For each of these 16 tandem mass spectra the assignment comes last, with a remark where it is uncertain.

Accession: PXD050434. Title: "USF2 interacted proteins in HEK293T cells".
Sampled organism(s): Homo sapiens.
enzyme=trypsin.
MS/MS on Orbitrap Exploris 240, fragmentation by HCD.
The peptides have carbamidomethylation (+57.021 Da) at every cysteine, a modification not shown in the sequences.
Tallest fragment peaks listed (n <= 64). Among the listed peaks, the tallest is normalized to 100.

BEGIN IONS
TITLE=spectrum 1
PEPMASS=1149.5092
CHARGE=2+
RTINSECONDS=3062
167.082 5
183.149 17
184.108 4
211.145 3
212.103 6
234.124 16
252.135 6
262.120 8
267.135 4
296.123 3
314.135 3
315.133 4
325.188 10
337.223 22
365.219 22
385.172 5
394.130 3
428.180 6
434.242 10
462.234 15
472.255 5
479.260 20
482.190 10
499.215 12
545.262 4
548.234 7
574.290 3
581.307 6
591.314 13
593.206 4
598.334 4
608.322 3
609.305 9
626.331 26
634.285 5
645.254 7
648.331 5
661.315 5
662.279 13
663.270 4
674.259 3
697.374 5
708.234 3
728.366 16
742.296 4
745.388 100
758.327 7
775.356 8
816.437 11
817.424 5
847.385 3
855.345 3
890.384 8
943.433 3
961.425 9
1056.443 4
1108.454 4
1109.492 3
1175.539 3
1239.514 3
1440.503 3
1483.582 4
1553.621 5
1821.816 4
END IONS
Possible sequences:
- NPTDAYLDAM[Oxidation]MNEAPGPINFT | 90%
- NPTDAYLDAMM[Oxidation]NEAPGPINFT | 10%
The site of the modification is ambiguous.
Modifications: oxidation on M10
Elemental formula: C99H148N24O35S2
Error: +2.5 ppm
Intensity explained: 74%
Backbone bonds with an ion: 14 of 20
Order not shown by the fragments: N1-P2, T3-D4, N12-E13, P17-N19, F20-T21
Annotation, assuming the first: 745.388 y7; 626.331 internal PGPINF; 365.219 internal PGPI; 479.260 internal PGPIN; 183.149 internal PI-CO; 728.366 y7-NH3; 234.124 internal NF-CO; 662.279 b6; 591.314 y5; 499.215 b5; 816.437 y8; 482.190 b5-NH3; 325.188 internal PIN; 961.425 b9; 890.384 b8; 262.120 internal NF; 775.356 b7; 645.254 b6-NH3; 758.327 b7-NH3; 548.234 internal PTDAY; 428.180 b4; 212.103 b2; 252.135 internal PGP; 661.315 internal PTDAYL; 648.331 y6; 634.285 a6; 472.255 internal PINF; 385.172 internal PTDA; 1553.621 b14; 1108.454 b10; 267.135 y2; 184.108 a2; 1239.514 b11; 211.145 internal PI; 574.290 y5-NH3; 314.135 internal PTD; 296.123 b3-NH3

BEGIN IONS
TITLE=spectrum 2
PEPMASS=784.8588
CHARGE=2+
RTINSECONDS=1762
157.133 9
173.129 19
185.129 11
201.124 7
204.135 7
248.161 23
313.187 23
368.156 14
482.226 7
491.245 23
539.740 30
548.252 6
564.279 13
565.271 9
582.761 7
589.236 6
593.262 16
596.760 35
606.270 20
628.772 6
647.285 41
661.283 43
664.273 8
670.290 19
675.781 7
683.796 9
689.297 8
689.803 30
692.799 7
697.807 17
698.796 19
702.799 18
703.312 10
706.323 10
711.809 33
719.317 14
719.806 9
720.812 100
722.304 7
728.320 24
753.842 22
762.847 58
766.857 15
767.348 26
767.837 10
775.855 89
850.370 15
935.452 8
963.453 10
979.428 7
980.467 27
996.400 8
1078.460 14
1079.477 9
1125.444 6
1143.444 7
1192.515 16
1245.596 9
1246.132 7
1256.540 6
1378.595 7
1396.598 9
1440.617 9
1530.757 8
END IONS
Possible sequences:
- IAQLEEQLDNETK, carrying a calcium ion in place of two protons (+37.947 Da) at an undetermined site | 90%
Annotation: 775.855 parent-H2O++; 728.320 y12++; 313.187 b3; 491.245 y4; 248.161 y2; 606.270 y5; 593.262 b5; 1192.515 b10; 850.370 b7; 1078.460 b9; 719.317 y12-H2O++; 185.129 b2; 963.453 b8; 157.133 a2; 719.806 y12-NH3++; 683.796 y11-H2O++; 935.452 a8; 722.304 b6; 692.799 y11++; 1143.444 y9; 1256.540 y10; 1125.444 y9-H2O; 628.772 y10++; 589.236 y5-NH3

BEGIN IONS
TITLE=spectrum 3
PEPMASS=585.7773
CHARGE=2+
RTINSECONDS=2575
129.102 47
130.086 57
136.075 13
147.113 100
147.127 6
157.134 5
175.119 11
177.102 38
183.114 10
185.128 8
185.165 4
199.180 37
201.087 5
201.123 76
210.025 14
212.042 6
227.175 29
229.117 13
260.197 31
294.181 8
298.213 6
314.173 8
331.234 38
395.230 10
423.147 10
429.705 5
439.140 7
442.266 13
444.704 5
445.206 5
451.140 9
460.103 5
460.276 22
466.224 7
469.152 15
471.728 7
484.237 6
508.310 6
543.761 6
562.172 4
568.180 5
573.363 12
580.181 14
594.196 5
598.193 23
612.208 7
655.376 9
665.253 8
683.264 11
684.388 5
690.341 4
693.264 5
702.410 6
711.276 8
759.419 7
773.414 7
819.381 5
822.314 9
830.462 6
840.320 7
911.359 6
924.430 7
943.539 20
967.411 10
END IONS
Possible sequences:
- DLSEELEALK + an aluminium ion in place of three protons (+23.958 Da) (site open) | 90%
Annotation: 147.113 y1; 201.123 a2; 130.086 y1-NH3; 129.102 y1-H2O; 331.234 y3; 260.197 y2; 598.193 b5; 460.276 y4; 469.152 b4; 580.181 b5-H2O; 229.117 b2; 442.266 y4-H2O; 573.363 y5; 822.314 b7-H2O; 451.140 b4-H2O; 185.128 internal AL; 711.276 b6; 314.173 internal LEA; 471.728 y8++; 840.320 b7; 924.430 y8-H2O; 702.410 y6; 911.359 b8; 157.134 internal AL-CO; 684.388 y6-H2O; 201.087 internal EA; 693.264 b6-H2O

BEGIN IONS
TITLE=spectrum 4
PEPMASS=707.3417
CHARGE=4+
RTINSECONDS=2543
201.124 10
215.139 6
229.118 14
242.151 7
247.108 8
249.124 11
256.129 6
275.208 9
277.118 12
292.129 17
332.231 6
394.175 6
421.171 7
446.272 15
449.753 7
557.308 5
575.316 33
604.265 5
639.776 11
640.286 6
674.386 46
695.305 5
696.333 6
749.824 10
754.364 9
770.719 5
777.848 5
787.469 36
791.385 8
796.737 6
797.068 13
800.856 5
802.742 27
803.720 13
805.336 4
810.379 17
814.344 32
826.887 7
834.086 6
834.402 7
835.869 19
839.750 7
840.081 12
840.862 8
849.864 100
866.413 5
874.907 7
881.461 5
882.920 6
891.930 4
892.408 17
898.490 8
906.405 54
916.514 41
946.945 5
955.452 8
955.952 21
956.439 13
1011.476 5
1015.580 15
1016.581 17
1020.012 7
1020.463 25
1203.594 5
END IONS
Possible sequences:
- SGFEPASLKEEVGEEAIVELVENGKK, carrying a calcium ion in place of two protons (+37.947 Da) at an undetermined site | 90%
Annotation: 849.864 b16++; 906.405 b17++; 674.386 y6; 916.514 y8; 787.469 y7; 575.316 y5; 814.344 b15++; 802.742 y22+++; 1020.463 b19++; 1016.581 y9 13C; 292.129 b3; 446.272 y4; 1015.580 y9; 229.118 internal EV; 277.118 internal FE; 249.124 internal FE-CO; 201.124 internal SL; 749.824 b14++; 275.208 y2; 898.490 y8-H2O; 955.452 y17++; 840.862 b16-H2O++; 449.753 y8-H2O++; 421.171 b4; 332.231 y3; 256.129 internal PAS; 946.945 b18-H2O++; 557.308 y5-H2O; 805.336 b15-H2O++

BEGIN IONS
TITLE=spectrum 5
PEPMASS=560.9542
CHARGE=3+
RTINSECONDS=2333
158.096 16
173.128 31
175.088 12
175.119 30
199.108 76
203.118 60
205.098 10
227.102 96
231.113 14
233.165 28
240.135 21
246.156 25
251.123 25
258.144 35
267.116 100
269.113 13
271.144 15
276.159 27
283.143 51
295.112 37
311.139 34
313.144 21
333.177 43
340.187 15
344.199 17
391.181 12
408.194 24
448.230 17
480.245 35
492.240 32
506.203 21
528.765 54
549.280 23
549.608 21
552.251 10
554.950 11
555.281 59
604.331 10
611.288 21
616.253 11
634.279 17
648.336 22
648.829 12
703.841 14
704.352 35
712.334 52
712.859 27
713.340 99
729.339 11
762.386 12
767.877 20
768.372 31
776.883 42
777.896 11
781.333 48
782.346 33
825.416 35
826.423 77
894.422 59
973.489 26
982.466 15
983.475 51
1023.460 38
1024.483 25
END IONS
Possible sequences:
- KQELELVVSELEAR plus a calcium ion in place of two protons (+37.947 Da), site not determined | 35%
Annotation: 555.281 parent-NH3+++; 776.883 y13++; 480.245 b8-H2O++; 704.352 y6; 768.372 y13-NH3++; 175.119 y1; 712.859 y12++; 246.156 y2; 648.336 y11++; 240.135 b2-NH3; 767.877 y13-H2O++; 703.841 y12-H2O++; 554.950 parent-H2O+++

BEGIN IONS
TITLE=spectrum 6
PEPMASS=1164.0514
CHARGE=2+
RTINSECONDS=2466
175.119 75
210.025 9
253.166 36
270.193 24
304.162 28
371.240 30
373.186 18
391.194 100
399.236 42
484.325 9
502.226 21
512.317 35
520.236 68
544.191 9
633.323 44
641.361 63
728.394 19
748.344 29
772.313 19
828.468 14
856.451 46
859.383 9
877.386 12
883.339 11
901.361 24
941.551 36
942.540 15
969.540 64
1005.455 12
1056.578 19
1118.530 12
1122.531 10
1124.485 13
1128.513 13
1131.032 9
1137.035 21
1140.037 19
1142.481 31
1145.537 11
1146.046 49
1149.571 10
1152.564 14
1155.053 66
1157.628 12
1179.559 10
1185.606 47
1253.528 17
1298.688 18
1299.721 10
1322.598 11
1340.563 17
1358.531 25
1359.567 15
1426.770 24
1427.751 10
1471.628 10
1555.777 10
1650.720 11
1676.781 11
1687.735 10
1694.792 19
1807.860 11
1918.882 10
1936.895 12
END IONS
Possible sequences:
- IRELESQISELQEDLESER with an aluminium ion in place of three protons (+23.958 Da) (unlocalised) | 90%
Annotation: 391.194 y3; 175.119 y1; 520.236 y4; 1155.053 parent-H2O++; 969.540 b8; 641.361 b5; 1185.606 b10; 856.451 b7; 633.323 y5; 399.236 b3; 253.166 b2-NH3; 512.317 b4; 1142.481 y9; 371.240 a3; 304.162 y2; 901.361 y7; 270.193 b2; 1426.770 b12; 502.226 y4-H2O; 728.394 b6; 1694.792 b14; 772.313 y6; 1056.578 b9; 373.186 y3-H2O; 1298.688 b11; 1253.528 y10-H2O; 1340.563 y11-H2O; 1124.485 y9-H2O; 1936.895 b16; 883.339 y7-H2O; 1807.860 b15; 1676.781 b14-H2O; 1471.628 y12; 1918.882 b16-H2O; 1555.777 b13; 484.325 a4

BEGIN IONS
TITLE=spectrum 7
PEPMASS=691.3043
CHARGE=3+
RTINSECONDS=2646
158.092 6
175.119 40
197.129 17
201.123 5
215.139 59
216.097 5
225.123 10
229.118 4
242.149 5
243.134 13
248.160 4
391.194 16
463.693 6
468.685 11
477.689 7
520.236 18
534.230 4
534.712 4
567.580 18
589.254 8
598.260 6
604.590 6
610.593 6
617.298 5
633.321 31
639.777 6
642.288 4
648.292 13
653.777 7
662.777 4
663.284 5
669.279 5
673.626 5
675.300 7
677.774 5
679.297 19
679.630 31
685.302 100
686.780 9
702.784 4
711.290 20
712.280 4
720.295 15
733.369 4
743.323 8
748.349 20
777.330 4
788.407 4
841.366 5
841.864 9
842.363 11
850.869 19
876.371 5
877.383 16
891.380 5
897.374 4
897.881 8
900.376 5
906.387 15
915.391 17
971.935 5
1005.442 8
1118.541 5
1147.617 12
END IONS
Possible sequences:
- ELESQISELQEDLESER + a calcium ion in place of two protons (+37.947 Da) (site open) | 90%
Annotation: 685.302 parent-H2O+++; 215.139 a2; 175.119 y1; 633.321 y5; 748.349 y6; 850.869 y14++; 567.580 y14+++; 520.236 y4; 915.391 y15++; 391.194 y3; 877.383 y7; 906.387 y15-H2O++; 648.292 y16+++; 243.134 b2; 842.363 y14-NH3++; 225.123 b2-H2O; 686.780 y11++; 841.864 y14-H2O++; 1005.442 y8; 743.323 y12++; 610.593 y15+++; 158.092 y1-NH3; 1118.541 y9; 242.149 internal QI; 971.935 y16++; 216.097 internal SQ; 201.123 internal IS; 677.774 y11-H2O++; 229.118 internal DL

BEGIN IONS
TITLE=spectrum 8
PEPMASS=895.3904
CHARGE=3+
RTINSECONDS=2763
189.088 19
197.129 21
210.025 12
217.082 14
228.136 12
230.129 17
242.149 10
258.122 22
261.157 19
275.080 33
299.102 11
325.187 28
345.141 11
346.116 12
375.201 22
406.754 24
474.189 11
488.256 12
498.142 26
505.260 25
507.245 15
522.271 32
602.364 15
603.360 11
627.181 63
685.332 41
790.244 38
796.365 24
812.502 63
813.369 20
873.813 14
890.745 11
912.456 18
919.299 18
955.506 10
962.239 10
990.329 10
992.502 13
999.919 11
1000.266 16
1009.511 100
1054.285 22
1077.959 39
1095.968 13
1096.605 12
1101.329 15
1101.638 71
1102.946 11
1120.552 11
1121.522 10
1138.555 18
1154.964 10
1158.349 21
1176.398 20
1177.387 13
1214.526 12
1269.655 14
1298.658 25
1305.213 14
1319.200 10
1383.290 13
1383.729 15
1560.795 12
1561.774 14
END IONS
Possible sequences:
- SEQEEYEAEGIAWEPVQYFNNK plus an aluminium ion in place of three protons (+23.958 Da), site not determined | 90%
Annotation: 1009.511 y8; 627.181 b5; 685.332 y5; 790.244 b6; 522.271 y4; 325.187 internal PVQ; 498.142 b4; 505.260 y8++; 796.365 y6-NH3; 258.122 internal AW; 375.201 y3; 197.129 internal PV; 1176.398 b10; 189.088 a2; 261.157 y2; 1138.555 y9; 912.456 y7; 919.299 b7; 230.129 internal AW-CO; 217.082 b2; 228.136 internal VQ; 345.141 b3; 1120.552 y9-H2O; 1121.522 y9-NH3; 990.329 b8; 242.149 internal GIA

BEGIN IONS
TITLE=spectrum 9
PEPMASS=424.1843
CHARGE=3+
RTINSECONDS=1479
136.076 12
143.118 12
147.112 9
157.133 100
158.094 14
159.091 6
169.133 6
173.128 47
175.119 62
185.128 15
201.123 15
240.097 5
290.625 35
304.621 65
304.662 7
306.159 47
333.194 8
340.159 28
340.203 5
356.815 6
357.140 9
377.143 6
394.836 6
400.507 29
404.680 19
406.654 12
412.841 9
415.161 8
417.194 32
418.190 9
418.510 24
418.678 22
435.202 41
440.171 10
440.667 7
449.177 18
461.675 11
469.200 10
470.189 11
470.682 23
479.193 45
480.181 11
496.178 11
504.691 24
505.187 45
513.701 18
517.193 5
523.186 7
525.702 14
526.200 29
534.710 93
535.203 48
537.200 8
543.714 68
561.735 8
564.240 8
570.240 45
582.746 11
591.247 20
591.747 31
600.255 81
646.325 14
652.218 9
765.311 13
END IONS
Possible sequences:
- ALEQQVEEMR with a calcium ion in place of two protons (+37.947 Da); the site is not settled | 90%
Annotation: 157.133 a2; 534.710 y8-H2O++; 600.255 y9++; 543.714 y8++; 175.119 y1; 535.203 y8-NH3++; 306.159 y2; 435.202 y3; 417.194 y3-H2O; 591.747 y9-NH3++; 400.507 y9+++; 418.510 parent-NH3+++; 591.247 y9-H2O++; 185.128 b2; 158.094 y1-NH3; 480.181 b4; 564.240 y4; 537.200 internal LE[Cation:Ca]QQ

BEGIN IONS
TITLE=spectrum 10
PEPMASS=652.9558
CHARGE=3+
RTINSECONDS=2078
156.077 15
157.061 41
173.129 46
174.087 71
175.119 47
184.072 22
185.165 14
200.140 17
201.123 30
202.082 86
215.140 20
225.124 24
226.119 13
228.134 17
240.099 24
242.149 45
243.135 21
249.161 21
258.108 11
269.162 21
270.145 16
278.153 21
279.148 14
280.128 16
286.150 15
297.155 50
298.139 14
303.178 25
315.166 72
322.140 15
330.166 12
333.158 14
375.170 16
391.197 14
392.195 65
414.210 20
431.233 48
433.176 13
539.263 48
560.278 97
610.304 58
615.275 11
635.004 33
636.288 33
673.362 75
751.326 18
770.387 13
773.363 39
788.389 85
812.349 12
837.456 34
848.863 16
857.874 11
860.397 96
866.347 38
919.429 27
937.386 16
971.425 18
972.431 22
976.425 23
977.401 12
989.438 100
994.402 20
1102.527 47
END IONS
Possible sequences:
- LQQELDDATMDLEQQR, carrying an aluminium ion in place of three protons (+23.958 Da) at an undetermined site | 90%
Annotation: 560.278 y4; 788.389 y6; 673.362 y5; 431.233 y3; 175.119 y1; 242.149 b2; 866.347 b7; 636.288 b5; 919.429 y7; 303.178 y2; 225.124 b2-NH3; 414.210 y3-NH3; 751.326 b6; 937.386 b8; 286.150 y2-NH3

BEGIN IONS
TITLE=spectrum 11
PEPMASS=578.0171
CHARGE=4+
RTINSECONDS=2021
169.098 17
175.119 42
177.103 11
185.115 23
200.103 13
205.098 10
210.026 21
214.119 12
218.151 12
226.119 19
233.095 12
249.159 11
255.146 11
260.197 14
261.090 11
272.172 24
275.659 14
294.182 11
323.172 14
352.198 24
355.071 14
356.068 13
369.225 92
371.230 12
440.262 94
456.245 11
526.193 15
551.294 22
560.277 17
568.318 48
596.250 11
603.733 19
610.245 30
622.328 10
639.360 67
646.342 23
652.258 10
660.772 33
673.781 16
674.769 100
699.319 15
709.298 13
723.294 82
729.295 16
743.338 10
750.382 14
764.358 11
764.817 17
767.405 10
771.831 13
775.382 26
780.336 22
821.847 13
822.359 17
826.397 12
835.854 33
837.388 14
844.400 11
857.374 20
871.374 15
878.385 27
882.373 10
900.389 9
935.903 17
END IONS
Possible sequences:
- AAAPQAWAGPMEEPPQAQAPPR and a calcium ion in place of two protons (+37.947 Da), position not fixed by the fragments | 90%
Annotation: 440.262 y4; 369.225 y3; 639.360 y6; 568.318 y5; 175.119 y1; 272.172 y2; 352.198 y3-NH3; 185.115 y3++; 551.294 y5-NH3; 226.119 internal AGP; 935.903 y17++; 323.172 internal PPQ; 750.382 y7-NH3; 771.831 y14++; 214.119 b3; 255.146 y2-NH3; 767.405 y7; 743.338 y13++; 622.328 y6-NH3; 900.389 y16++

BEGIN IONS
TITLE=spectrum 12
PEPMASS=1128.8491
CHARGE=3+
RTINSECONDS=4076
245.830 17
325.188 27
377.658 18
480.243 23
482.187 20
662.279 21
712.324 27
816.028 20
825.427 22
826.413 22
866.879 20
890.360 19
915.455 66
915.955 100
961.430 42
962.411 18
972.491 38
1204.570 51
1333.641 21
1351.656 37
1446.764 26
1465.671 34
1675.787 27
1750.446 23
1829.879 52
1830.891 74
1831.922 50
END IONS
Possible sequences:
- NPTDAYLDAMM[Oxidation]NEAPGPINFTMFLTMFGEK as its M+2 isotope | 60%
- NPTDAYLDAM[Oxidation]MNEAPGPINFTMFLTMFGEK as its M+2 isotope | 25%
The site of the modification is ambiguous.
Annotation, assuming the first: 915.955 y16++ 13C; 1830.891 y16 13C; 915.455 y16++; 1829.879 y16; 1204.570 y10; 961.430 b9; 972.491 y8; 1351.656 y11; 1465.671 y12; 325.188 internal PIN; 712.324 y6; 480.243 y4; 825.427 y7; 1333.641 y11-H2O; 662.279 b6; 482.187 b5-NH3

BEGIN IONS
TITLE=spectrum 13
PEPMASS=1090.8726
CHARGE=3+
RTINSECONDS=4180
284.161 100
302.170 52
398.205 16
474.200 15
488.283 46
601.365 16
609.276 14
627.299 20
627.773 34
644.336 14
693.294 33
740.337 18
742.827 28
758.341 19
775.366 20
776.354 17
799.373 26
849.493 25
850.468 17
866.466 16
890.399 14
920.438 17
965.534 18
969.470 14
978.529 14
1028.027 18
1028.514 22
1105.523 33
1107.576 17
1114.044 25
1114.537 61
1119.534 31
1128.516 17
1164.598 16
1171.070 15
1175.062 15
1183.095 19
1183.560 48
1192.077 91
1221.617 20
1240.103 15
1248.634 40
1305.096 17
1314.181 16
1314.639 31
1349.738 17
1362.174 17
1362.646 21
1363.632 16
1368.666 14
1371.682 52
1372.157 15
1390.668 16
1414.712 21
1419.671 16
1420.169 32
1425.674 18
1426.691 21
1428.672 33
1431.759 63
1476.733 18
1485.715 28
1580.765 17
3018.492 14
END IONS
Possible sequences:
- TSLLDNMIGVGDMVLLEPLNEETFINNLK plus a potassium ion in place of a proton (+37.956 Da), site not determined | 40%
Annotation: 284.161 b3-H2O; 1192.077 y21++; 1431.759 y12; 1114.537 y19++ 13C; 302.170 b3; 1183.560 y21-NH3++; 488.283 y4; 1248.634 y22++; 1428.672 y25++; 1105.523 y19-NH3++; 1420.169 y25-NH3++; 849.493 y7; 1114.044 y19++; 1414.712 y12-NH3; 1362.646 y24-NH3++; 1221.617 y10; 627.299 b6-NH3; 775.366 b7; 1183.095 y21-H2O++; 758.341 b7-NH3; 1476.733 y26-NH3++; 1107.576 y9; 1362.174 y24-H2O++; 1419.671 y25-H2O++; 601.365 y5; 474.200 internal LDNM; 1240.103 y22-NH3++; 644.336 b6; 978.529 y8

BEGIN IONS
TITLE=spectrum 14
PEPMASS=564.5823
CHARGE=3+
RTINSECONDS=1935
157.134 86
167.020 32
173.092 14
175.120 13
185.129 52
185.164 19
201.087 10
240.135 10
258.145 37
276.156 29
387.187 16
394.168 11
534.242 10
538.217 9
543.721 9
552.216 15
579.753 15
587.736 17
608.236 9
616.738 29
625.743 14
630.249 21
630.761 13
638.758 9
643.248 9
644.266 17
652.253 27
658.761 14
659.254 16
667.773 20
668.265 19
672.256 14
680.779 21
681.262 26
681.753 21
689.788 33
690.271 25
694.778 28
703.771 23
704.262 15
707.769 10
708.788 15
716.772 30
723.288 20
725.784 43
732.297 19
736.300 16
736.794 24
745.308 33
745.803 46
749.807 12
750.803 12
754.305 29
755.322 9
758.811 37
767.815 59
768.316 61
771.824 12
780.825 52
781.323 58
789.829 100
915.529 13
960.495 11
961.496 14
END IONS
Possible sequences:
- IAEFTTNLTEEEEK with a calcium ion in place of two protons (+37.947 Da); the site is not settled | 40%
Annotation: 789.829 y13++; 157.134 a2; 781.323 y13-NH3++; 780.825 y13-H2O++; 185.129 b2; 745.803 y12-NH3++; 258.145 y2-H2O; 745.308 y12-H2O++; 689.788 y11++; 276.156 y2; 754.305 y12++; 680.779 y11-H2O++; 387.187 y3-H2O; 173.092 internal AE-CO; 201.087 internal AE; 534.242 y4

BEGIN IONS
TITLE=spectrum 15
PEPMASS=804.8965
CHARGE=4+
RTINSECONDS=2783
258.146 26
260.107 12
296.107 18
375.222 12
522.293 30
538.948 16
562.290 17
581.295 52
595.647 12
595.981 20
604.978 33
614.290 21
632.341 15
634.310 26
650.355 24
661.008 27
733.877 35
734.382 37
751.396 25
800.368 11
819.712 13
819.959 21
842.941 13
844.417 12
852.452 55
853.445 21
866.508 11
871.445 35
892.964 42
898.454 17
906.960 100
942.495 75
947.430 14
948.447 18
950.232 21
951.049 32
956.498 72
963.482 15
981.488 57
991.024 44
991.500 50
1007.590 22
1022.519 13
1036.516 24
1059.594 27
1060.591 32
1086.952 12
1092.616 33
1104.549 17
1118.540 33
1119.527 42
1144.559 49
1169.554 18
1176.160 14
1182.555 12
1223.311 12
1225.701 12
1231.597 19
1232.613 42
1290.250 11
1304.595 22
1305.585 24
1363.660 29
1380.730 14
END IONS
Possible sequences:
- NIRDDEGFIIRHFAGAVCYETTQFVEK as its M+1 isotope | 99%
Modifications: only the fixed ones
Elemental formula: C143H215N39O44S
Intensity explained: 48%
Backbone bonds with an ion: 15 of 26
Order not shown by the fragments: N1-D5, E6-G7, I9-H12, F13-A14, V25-K27
Annotation: 906.960 b16++; 956.498 b17++; 981.488 y8; 852.452 y7; 581.295 b15+++; 1144.559 y9; 734.382 y6-NH3; 733.877 b12++; 871.445 b15++; 604.978 b16+++; 522.293 y4; 258.146 y2-H2O; 751.396 y6; 650.355 y5; 1036.516 b18++; 1304.595 y10; 614.290 b5; 562.290 b14+++; 898.454 b16-NH3++; 632.341 y5-H2O; 963.482 y8-H2O; 947.430 b8; 842.941 b14++; 1182.555 b20++; 260.107 internal VC; 375.222 y3; 800.368 b7

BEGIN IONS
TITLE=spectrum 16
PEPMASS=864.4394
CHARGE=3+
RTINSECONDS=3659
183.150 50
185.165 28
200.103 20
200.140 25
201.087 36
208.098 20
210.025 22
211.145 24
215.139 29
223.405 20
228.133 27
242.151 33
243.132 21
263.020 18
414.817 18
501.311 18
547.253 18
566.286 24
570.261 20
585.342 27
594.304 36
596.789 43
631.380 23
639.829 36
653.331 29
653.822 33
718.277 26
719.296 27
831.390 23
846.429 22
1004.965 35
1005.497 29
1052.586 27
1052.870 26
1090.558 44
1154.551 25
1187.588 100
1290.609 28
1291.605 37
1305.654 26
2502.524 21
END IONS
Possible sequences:
- GLLWLLEEEALVPGASEDTLLER, carrying a potassium ion in place of a proton (+37.956 Da) at an undetermined site | 40%
Annotation: 1187.588 y11; 1090.558 y10; 594.304 y11++; 1004.965 y18++; 1305.654 b11; 1154.551 y20++; 631.380 y5